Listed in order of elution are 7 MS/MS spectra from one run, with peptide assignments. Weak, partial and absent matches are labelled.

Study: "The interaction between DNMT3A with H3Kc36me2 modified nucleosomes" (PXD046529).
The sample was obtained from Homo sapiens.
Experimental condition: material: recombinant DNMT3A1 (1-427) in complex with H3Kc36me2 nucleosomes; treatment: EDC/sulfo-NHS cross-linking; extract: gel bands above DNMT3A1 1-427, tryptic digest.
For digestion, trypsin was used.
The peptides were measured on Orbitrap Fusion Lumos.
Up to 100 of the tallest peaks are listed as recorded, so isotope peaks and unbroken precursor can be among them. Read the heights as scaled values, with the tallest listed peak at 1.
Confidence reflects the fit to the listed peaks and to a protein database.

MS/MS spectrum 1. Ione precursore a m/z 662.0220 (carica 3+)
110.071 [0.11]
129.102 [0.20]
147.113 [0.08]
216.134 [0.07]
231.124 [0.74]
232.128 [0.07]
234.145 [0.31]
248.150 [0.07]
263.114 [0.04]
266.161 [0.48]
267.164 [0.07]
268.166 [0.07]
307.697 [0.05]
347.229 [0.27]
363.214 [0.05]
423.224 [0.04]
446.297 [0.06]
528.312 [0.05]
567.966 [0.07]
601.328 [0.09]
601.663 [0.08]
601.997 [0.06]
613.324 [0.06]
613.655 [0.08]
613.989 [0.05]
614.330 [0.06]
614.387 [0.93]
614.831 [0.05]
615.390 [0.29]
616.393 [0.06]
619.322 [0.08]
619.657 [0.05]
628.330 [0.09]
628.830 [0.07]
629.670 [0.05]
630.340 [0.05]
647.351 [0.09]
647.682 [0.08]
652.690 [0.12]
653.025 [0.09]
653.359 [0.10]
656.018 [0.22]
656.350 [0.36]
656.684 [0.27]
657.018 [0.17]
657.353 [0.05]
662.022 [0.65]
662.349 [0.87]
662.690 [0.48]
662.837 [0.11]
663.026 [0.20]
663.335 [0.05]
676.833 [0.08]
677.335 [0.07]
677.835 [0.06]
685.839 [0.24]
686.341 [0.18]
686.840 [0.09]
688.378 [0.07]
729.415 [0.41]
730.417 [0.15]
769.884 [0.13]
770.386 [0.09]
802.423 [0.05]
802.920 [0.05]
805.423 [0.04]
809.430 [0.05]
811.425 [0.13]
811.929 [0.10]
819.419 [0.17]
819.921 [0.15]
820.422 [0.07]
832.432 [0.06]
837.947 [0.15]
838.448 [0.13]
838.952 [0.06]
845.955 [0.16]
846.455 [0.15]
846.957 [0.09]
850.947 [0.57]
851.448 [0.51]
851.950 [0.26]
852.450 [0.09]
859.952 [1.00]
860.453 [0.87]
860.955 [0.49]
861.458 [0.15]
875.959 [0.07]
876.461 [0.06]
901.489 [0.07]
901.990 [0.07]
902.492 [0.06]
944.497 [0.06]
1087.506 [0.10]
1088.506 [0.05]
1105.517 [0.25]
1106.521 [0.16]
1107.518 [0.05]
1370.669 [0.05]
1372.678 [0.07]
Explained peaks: 147.113 (y1); 234.145 (y2); 347.229 (y3); 446.297 (y4); 614.387 (y6); 307.697 (y6^2); 729.415 (y7); 528.312 (y10^2); 811.425 (y16^2); 859.952 (y17^2); 266.161 (b2); 363.214 (b3); 688.378 (b6); 832.432 (b8); 628.330 (b12^2); 1370.669 (b13); 685.839 (b13^2); 769.884 (b15^2); 819.419 (b16^2); 875.959 (b17^2); 129.102 (y1-H2O); 216.134 (y2-H2O); 802.423 (y16-H2O^2); 850.947 (y17-H2O^2); 248.150 (b2-H2O); 619.322 (b12-H2O^2); 676.833 (b13-H2O^2); 656.018 (precursor-H2O^3); 656.350 (precursor-NH3^3); 662.022 (precursor^3); 268.166 (int PAV); 423.224 (int PPVE); 110.071 (Imm-H); 267.164 (b2+i); 615.390 (y6+i); 616.393 (y6+2i); 628.830 (b12^2+i); 656.684 (precursor-NH3^3+i); 657.018 (precursor-NH3^3+2i); 657.353 (precursor-NH3^3+3i); 677.335 (b13-H2O^2+i); 677.835 (b13-H2O^2+2i); 686.341 (b13^2+i); 686.840 (b13^2+2i); 730.417 (y7+i); 770.386 (b15^2+i); 802.920 (y16-H2O^2+i); 811.929 (y16^2+i); 819.921 (b16^2+i); 820.422 (b16^2+2i); 851.448 (y17-H2O^2+i); 851.950 (y17-H2O^2+2i); 852.450 (y17-H2O^2+3i); 860.453 (y17^2+i); 860.955 (y17^2+2i); 861.458 (y17^2+3i); 876.461 (b17^2+i)
Putative IDs:
  KHPPVESGD[Dehydrated]TPKDPAVISK (85%)
Chemical formula: C88H142N24O28; Calculated mass: 1983.0425 Da; Taxon: Homo sapiens; Precursor neutral mass: 1983.044 Da

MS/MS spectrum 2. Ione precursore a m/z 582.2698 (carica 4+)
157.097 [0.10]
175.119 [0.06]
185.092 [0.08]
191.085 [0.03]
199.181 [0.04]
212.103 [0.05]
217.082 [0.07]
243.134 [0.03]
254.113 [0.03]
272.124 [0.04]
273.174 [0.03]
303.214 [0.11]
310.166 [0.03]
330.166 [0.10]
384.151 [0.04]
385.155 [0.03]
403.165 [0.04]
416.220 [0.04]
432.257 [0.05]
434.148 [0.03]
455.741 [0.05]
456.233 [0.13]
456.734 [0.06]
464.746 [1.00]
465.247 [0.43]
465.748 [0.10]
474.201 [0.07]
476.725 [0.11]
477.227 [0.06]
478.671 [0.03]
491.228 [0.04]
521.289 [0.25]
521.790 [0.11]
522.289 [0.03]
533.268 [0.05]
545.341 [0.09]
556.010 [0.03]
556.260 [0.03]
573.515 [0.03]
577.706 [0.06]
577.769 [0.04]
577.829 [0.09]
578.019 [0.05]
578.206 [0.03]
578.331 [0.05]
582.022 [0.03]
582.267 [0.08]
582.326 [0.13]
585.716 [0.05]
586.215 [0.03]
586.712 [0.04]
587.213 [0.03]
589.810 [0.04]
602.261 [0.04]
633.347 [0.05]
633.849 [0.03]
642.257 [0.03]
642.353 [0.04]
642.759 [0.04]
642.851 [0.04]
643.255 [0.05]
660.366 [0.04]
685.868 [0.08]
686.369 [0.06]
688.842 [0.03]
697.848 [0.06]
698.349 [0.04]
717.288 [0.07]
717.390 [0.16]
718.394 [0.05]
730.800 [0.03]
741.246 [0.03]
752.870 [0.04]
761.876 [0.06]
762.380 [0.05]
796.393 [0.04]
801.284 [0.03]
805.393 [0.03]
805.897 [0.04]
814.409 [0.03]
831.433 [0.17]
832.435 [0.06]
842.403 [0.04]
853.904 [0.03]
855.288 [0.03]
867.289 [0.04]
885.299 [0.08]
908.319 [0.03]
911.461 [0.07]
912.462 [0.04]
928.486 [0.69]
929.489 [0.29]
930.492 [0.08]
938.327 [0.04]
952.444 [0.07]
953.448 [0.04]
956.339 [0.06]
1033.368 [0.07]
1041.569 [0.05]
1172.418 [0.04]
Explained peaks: none made
Putative IDs: no confident match
Precursor neutral mass: 2325.050 Da

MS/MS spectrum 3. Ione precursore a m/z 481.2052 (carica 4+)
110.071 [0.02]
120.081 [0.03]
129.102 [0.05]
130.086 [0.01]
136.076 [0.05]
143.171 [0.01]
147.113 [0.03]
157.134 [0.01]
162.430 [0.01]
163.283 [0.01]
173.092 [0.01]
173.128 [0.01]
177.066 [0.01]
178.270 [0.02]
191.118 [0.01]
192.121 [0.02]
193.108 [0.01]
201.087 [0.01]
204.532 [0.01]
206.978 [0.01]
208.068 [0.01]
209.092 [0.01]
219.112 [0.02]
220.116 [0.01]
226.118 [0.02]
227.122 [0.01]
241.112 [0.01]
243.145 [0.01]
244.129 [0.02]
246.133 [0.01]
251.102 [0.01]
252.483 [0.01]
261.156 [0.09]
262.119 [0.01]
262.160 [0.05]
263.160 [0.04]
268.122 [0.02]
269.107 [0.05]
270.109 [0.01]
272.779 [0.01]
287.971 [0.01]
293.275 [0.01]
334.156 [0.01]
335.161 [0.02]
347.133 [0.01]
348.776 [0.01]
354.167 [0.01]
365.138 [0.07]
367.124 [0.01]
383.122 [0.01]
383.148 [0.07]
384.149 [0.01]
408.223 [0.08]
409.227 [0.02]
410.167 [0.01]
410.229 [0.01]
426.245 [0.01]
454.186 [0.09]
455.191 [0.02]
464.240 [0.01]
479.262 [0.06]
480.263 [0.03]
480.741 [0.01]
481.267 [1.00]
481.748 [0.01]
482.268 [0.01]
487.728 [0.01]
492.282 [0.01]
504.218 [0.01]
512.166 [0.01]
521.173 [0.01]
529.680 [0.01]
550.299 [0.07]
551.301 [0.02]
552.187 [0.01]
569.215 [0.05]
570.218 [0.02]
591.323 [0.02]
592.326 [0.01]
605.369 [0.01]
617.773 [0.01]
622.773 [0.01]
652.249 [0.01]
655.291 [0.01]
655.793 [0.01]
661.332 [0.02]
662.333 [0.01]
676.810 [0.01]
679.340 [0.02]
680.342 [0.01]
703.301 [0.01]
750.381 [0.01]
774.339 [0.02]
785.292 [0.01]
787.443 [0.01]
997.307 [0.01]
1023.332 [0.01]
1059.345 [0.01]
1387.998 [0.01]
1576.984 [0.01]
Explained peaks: 147.113 (y1); 261.156 (y2); 408.223 (y3); 479.262 (y4); 550.299 (y5); 703.301 (y6); 774.339 (y7); 487.728 (y9^2); 269.107 (b2); 383.148 (b3); 454.186 (b4); 569.215 (b5); 785.292 (b7); 129.102 (y1-H2O); 130.086 (y1-NH3); 243.145 (y2-H2O); 244.129 (y2-NH3); 617.773 (y11-H2O^2); 365.138 (b3-H2O); 552.187 (b5-NH3); 652.249 (b6-H2O); 241.112 (a2); 191.118 (int AF-CO); 219.112 (int AF); 251.102 (int YS); 262.119 (int FN); 110.071 (Imm-H); 120.081 (Imm-F); 136.076 (Imm-Y); 270.109 (b2+i); 384.149 (b3+i); 409.227 (y3+i); 455.191 (b4+i); 480.263 (y4+i); 551.301 (y5+i); 570.218 (b5+i)
Putative IDs:
  HMNADTDYSIAEAAFNK, carrying an aluminium ion in place of three protons (+23.958 Da) at an undetermined site (90%)
Taxon: Escherichia coli; Precursor neutral mass: 1920.792 Da

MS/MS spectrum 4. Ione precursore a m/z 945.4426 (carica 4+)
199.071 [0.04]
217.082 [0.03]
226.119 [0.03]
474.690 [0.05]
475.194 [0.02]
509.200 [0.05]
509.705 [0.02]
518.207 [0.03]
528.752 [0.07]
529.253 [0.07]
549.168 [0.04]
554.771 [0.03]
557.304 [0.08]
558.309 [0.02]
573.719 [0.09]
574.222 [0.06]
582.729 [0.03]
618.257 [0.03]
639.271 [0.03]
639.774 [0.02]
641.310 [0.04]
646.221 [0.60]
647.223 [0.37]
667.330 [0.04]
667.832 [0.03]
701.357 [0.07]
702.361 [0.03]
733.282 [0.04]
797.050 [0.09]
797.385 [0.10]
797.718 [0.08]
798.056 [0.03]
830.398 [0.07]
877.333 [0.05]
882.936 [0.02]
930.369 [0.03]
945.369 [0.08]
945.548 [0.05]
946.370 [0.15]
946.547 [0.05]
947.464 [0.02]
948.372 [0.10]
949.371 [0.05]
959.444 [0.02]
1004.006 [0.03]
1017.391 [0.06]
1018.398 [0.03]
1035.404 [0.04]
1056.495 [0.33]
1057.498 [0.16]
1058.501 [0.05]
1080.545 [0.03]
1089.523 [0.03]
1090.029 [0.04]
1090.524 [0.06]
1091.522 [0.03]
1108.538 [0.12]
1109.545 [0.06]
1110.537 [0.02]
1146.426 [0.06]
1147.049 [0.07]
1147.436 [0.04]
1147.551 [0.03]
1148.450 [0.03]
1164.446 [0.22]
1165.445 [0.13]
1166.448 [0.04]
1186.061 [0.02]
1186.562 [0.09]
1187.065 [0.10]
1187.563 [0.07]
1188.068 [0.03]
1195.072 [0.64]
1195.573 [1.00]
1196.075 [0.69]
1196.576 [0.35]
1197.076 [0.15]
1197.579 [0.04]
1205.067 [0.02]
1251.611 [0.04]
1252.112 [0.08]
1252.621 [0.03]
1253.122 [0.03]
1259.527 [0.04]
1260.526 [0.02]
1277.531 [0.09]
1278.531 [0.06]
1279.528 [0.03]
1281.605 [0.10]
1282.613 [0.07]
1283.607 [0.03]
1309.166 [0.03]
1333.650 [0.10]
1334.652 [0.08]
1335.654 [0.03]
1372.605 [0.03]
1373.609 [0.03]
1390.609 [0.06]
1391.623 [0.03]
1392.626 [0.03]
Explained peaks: 557.304 (y6); 701.357 (y8); 830.398 (y9); 959.444 (y10); 1056.495 (y11); 528.752 (y11^2); 1281.605 (y13); 641.310 (y13^2); 1089.523 (y21^2); 1195.072 (y23^2); 797.050 (y23^3); 1251.611 (y24^2); 618.257 (b6); 733.282 (b7); 877.333 (b9); 948.372 (b10); 1035.404 (b11); 1164.446 (b12); 1277.531 (b13); 1390.609 (b14); 882.936 (y17-NH3^2); 1186.061 (y23-H2O^2); 1186.562 (y23-NH3^2); 930.369 (b10-H2O); 1017.391 (b11-H2O); 1146.426 (b12-H2O); 1259.527 (b13-H2O); 1372.605 (b14-H2O); 199.071 (int SE-H2O); 217.082 (int SE); 226.119 (int PQ); 529.253 (y11^2+i); 558.309 (y6+i); 702.361 (y8+i); 797.385 (y23^3+i); 797.718 (y23^3+2i); 798.056 (y23^3+3i); 949.371 (b10+i); 1018.398 (b11-H2O+i); 1057.498 (y11+i); 1058.501 (y11+2i); 1090.029 (y21^2+i); 1090.524 (y21^2+2i); 1147.436 (b12-H2O+i); 1148.450 (b12-H2O+2i); 1165.445 (b12+i); 1166.448 (b12+2i); 1187.065 (y23-NH3^2+i); 1187.563 (y23-NH3^2+2i); 1188.068 (y23-NH3^2+3i); 1195.573 (y23^2+i); 1196.075 (y23^2+2i); 1196.576 (y23^2+3i); 1252.112 (y24^2+i); 1252.621 (y24^2+2i); 1253.122 (y24^2+3i); 1260.526 (b13-H2O+i); 1278.531 (b13+i); 1279.528 (b13+2i); 1282.613 (y13+i); 1283.607 (y13+2i); 1373.609 (b14-H2O+i); 1391.623 (b14+i); 1392.626 (b14+2i)
Putative IDs:
  SPSM[Oxidation]AQDSGASELLPNGDLE[Dehydrated]KRSEPQPEEGSPAGGQK (25%)
  SPSM[Oxidation]AQDSGASELLPNGDLEKRSE[Dehydrated]PQPEEGSPAGGQK (25%)
  SPSM[Oxidation]AQDSGASELLPNGDLEKRS[Dehydrated]EPQPEEGSPAGGQK (20%)
  PSSM[Oxidation]AQDSGASELLPNGDLE[Dehydrated]KRSEPQPEEGSPAGGQK (5%)
Precursor neutral mass: 3777.741 Da

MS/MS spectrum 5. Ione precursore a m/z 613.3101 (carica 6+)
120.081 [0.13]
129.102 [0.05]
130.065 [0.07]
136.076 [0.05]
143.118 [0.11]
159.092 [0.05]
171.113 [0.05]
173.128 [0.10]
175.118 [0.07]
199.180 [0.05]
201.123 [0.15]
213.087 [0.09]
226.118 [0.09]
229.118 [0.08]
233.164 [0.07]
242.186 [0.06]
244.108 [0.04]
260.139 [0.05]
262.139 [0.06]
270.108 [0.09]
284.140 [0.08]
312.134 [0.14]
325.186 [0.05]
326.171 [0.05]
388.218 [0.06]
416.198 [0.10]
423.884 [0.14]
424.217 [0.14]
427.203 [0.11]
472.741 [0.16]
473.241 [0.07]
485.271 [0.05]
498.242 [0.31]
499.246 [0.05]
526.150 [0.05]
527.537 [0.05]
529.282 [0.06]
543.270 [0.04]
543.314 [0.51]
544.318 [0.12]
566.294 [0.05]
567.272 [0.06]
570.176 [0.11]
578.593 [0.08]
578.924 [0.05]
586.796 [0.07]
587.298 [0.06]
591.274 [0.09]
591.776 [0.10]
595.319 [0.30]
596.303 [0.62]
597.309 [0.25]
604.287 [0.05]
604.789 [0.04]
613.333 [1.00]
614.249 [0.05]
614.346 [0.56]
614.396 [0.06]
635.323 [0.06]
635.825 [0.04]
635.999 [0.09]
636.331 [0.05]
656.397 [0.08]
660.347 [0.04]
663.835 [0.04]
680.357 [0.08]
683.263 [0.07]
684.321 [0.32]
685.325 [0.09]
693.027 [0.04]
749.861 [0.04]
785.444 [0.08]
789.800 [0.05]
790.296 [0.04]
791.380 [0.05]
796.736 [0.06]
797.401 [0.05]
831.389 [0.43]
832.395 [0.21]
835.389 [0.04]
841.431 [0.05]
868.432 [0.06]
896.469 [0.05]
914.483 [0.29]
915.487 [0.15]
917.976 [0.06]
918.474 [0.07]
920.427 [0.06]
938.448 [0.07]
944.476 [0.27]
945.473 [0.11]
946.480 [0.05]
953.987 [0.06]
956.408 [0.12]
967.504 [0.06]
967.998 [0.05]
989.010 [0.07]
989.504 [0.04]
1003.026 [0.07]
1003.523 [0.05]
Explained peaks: 175.118 (y1); 427.203 (y3); 498.242 (y4); 684.321 (y5); 831.389 (y6); 416.198 (y6^2); 944.476 (y7); 472.741 (y7^2); 529.282 (y8^2); 586.796 (y9^2); 635.323 (y10^2); 423.884 (y10^3); 663.835 (y11^2); 749.861 (y13^2); 201.123 (b2); 566.294 (b5); 835.389 (b7); 917.976 (b15^2); 967.504 (b16^2); 1003.026 (b17^2); 791.380 (y14-H2O^2); 173.128 (a2); 270.108 (int DGP); 325.186 (int PQV); 326.171 (int PDI); 120.081 (Imm-F); 159.092 (Imm-W); 424.217 (y10^3+i); 473.241 (y7^2+i); 499.246 (y4+i); 587.298 (y9^2+i); 635.825 (y10^2+i); 636.331 (y10^2+2i); 685.325 (y5+i); 832.395 (y6+i); 918.474 (b15^2+i); 945.473 (y7+i); 946.480 (y7+2i); 967.998 (b16^2+i); 1003.523 (b17^2+i)
Putative IDs:
  VTVEHPD[Carbamidomethyl]KLEEKFPQVAATGDGPDIIFWAHDR (30%)
  VTVEHPDKLEEK[Carbamidomethyl]FPQVAATGDGPDIIFWAHDR (15%)
  VTVEHPDK[Carbamidomethyl]LEEKFPQVAATGDGPDIIFWAHDR (15%)
  VTVEHPDKLEE[Carbamidomethyl]KFPQVAATGDGPDIIFWAHDR (5%)
Precursor neutral mass: 3673.817 Da

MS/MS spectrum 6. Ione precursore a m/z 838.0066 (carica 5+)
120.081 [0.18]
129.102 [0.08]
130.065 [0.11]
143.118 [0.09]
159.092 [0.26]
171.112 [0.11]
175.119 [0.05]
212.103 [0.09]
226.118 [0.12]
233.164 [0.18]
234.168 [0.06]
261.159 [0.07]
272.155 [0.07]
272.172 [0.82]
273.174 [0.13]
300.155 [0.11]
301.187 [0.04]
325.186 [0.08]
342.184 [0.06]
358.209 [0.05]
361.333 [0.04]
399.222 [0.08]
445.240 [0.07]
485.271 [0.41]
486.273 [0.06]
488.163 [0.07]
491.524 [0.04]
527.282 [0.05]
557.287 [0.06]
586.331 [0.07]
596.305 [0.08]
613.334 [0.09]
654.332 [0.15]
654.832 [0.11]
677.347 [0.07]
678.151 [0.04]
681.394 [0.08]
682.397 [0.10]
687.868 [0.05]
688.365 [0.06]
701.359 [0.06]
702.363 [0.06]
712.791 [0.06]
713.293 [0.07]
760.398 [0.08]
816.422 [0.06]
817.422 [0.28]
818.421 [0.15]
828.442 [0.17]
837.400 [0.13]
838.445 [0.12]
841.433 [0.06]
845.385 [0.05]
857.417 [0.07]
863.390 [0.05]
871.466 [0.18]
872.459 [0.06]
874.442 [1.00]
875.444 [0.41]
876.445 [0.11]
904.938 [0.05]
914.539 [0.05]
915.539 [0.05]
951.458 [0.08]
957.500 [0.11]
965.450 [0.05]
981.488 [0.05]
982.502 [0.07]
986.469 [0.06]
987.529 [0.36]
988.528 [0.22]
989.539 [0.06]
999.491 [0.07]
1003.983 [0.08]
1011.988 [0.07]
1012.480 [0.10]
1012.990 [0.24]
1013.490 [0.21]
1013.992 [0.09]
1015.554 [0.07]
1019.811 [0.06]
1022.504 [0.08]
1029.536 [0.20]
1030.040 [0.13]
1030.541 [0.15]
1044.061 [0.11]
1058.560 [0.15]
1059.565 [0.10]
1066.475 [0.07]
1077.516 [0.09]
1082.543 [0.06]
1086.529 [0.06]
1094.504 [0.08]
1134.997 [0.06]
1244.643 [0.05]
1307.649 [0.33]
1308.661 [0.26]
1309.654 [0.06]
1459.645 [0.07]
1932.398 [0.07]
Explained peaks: 301.187 (y3); 485.271 (y5); 613.334 (y6); 760.398 (y7); 817.422 (y8); 874.442 (y9); 987.529 (y10); 1058.560 (y11); 1244.643 (y12); 261.159 (b2); 358.209 (b3); 129.102 (y1-H2O); 596.305 (y6-NH3); 857.417 (y9-NH3); 233.164 (a2); 300.155 (int AVE); 342.184 (int PMI); 399.222 (int AVEV); 120.081 (Imm-F); 159.092 (Imm-W); 234.168 (a2+i); 486.273 (y5+i); 818.421 (y8+i); 875.444 (y9+i); 876.445 (y9+2i); 988.528 (y10+i); 989.539 (y10+2i); 1059.565 (y11+i)
Putative IDs:
  LFPVC[Carbamidomethyl]HDSDESDTAKAVEVQNKPMIEWALGGFQPSGPK as its M+1 isotope (75%)
  LFPVC[Carbamidomethyl]HDSDESDTAKAVEVQN[Deamidated]KPMIEWALGGFQPSGPK (10%)
Taxon: Homo sapiens; Precursor neutral mass: 4184.997 Da (M+1 peak)

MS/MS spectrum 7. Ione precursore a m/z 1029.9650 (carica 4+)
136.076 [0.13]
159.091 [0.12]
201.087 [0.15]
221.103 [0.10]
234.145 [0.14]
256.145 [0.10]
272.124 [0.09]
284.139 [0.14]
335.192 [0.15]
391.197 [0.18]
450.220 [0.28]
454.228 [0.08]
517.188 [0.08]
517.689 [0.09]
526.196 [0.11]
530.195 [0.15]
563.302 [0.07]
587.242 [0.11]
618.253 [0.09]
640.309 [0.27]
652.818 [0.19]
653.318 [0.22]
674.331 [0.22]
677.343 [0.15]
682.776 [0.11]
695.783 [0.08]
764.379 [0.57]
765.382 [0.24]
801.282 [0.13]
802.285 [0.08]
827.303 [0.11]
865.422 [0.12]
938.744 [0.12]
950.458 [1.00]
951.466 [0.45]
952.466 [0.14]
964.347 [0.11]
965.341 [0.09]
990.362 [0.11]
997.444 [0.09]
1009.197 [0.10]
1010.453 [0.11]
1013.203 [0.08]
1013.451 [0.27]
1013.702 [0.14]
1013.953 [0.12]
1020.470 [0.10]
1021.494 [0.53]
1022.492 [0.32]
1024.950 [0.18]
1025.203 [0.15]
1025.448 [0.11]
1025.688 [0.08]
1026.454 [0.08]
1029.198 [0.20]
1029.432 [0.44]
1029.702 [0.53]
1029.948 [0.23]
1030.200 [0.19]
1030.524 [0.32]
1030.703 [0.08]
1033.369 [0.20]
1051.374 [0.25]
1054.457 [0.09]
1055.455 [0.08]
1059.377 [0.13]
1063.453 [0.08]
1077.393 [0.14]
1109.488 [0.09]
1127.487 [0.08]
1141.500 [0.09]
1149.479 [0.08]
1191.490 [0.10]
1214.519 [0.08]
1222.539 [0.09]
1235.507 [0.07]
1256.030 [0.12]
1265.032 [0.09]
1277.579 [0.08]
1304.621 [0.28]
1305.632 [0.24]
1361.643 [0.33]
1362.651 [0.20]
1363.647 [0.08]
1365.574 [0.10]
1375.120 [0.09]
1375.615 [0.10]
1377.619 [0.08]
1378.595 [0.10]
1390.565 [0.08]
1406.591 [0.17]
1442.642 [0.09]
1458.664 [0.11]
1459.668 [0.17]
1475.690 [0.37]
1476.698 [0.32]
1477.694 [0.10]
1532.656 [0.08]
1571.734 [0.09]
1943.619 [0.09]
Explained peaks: 234.145 (y2); 335.192 (y3); 450.220 (y4); 563.302 (y5); 677.343 (y6); 764.379 (y7); 950.458 (y8); 1021.494 (y9); 1304.621 (y11); 652.818 (y11^2); 1361.643 (y12); 1475.690 (y13); 801.282 (b7); 964.347 (b8); 1051.374 (b9); 526.196 (b9^2); 1235.507 (b11); 618.253 (b11^2); 682.776 (b12^2); 1214.519 (b22^2); 1265.032 (b23^2); 1378.595 (b25^2); 1458.664 (y13-NH3); 1571.734 (y14-NH3); 221.103 (b2-CH4SO); 1033.369 (b9-H2O); 517.188 (b9-H2O^2); 1256.030 (b23-H2O^2); 201.087 (int AE); 256.145 (int PW-CO); 272.124 (int AEA); 284.139 (int PW); 136.076 (Imm-Y); 159.091 (Imm-W); 517.689 (b9-H2O^2+i); 653.318 (y11^2+i); 765.382 (y7+i); 802.285 (b7+i); 951.466 (y8+i); 952.466 (y8+2i); 1022.492 (y9+i); 1305.632 (y11+i); 1362.651 (y12+i); 1363.647 (y12+2i); 1459.668 (y13-NH3+i); 1476.698 (y13+i); 1477.694 (y13+2i)
Putative IDs:
  HM[Oxidation]NADTDYSIAEAAFNK[Carbamyl]GETAMTINGPWAWSNIDTSK (75%)
Precursor neutral mass: 4115.831 Da